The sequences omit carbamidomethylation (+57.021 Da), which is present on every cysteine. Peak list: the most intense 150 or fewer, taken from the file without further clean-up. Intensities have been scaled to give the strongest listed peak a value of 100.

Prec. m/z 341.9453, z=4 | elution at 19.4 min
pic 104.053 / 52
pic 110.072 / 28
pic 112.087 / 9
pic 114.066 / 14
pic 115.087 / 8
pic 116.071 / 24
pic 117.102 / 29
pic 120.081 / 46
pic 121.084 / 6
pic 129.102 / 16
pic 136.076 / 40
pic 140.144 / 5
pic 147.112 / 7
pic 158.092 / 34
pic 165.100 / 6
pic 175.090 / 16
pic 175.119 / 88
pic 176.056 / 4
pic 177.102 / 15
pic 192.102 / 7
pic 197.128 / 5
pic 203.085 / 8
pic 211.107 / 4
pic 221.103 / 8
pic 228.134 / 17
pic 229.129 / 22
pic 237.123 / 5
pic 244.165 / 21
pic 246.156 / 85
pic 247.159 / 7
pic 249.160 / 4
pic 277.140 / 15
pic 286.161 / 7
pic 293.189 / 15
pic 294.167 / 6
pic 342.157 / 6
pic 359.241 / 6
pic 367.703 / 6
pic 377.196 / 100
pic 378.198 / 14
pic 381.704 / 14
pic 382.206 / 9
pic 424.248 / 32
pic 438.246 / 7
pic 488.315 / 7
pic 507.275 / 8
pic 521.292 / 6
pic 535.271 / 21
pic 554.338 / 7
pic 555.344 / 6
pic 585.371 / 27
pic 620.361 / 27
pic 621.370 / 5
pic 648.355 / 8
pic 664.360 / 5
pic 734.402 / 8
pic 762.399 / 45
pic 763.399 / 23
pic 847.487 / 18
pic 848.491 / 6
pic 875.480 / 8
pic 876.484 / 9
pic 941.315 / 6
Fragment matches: y1+ +R 175.119, y2+ +A 246.156, y3+ +M 377.196, b2+ +VQ 228.134, b4+ +HR 521.292, b7+ +PSG 762.399, b7++ 381.704, b8+ +L 875.480, b8++ 438.246, y1-NH3+ 158.092, y2-NH3+ 229.129, b2-NH3+ 211.107, a7+ 734.402, a8+ 847.487, int(MA-CO) 175.090, int(MA) 203.085, int(HR) 294.167, Imm-M 104.053, Imm-H 110.072, Imm-R-NH3 112.087, y2+ isotope 247.159, y3+ isotope 378.198, b7++ isotope 382.206, b7+ isotope 763.399, a8+ isotope 848.491, b8+ isotope 876.484
Candidate sequences: {"VQHRPSGLIMAR": "high"}
PTMs: none
Molecular formula: C58H101N21O15S
Precursor error: +1.0 ppm
Matched intensity: 57%
Bond coverage: 7 of 11
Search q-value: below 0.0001
Source protein: Dual specificity mitogen-activated protein kinase kinase 2 (MAP2K2, P36507)
Location: 89-100
Organism: Homo sapiens
Measured neutral mass: 1363.752 Da

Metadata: Origin (species): Homo sapiens. The enzyme used for digestion was trypsin. MS/MS on Q Exactive, fragmentation by HCD.